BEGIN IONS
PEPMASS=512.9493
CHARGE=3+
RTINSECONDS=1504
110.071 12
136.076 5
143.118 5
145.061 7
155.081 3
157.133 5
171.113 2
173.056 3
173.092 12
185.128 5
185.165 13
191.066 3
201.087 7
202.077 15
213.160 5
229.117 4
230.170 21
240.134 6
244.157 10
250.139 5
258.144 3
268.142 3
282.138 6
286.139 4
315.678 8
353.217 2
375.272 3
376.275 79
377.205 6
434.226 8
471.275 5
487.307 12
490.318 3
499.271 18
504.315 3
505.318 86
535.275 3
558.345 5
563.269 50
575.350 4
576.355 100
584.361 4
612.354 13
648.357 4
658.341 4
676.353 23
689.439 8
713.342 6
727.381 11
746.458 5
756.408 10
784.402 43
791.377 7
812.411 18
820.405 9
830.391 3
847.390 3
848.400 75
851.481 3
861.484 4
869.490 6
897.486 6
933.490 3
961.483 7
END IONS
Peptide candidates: {"[+229.1629]-M[+15.9949]GELN[+0.9840]GLAEK[+229.1629]": "99%"}
Modified residues: a TMT 6/10/11-plex tag on the N-terminus, oxidation on M1, deamidation on N5 and a TMT 6/10/11-plex tag on K10
Molecular formula: C60[13C]8H115N13[15N]2O22S
Calculated mass: 1535.8271 Da
Error: -0.7 ppm
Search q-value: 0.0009
Stretches of unproven order: none
Marked peaks: 376.275 is y1; 505.318 is y2; 576.355 is y3; 689.439 is y4; 746.458 is y5; 861.484 is y6; 377.205 is b1; 434.226 is b2; 563.269 is b3; 676.353 is b4; 791.377 is b5; 848.400 is b6; 961.483 is b7; 487.307 is y2-H2O; 244.157 is y2-H2O 2+; 558.345 is y3-H2O; 499.271 is b3-CH4SO; 612.354 is b4-CH4SO; 658.341 is b4-H2O; 727.381 is b5-CH4SO; 784.402 is b6-CH4SO; 830.391 is b6-H2O; 897.486 is b7-CH4SO; 535.275 is a3; 648.357 is a4; 820.405 is a6; 933.490 is a7; 143.118 is internal-GL-CO; 145.061 is internal-N[+0.9840]G-CO; 157.133 is internal-LA-CO; 171.113 is internal-GL; 173.056 is internal-N[+0.9840]G; 173.092 is internal-AE-CO; 185.128 is internal-LA; 201.087 is internal-AE; 229.117 is internal-LN[+0.9840]; 286.139 is internal-LN[+0.9840]G; 230.170 is intact tag

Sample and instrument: This one is from Chryseobacterium sp. P567. Sample details: strain: WX1; material: cells; time: 24 h; medium: doxycycline degradation medium. Protease: trypsin. The instrument was Orbitrap Exploris 480, and the fragmentation method was HCD.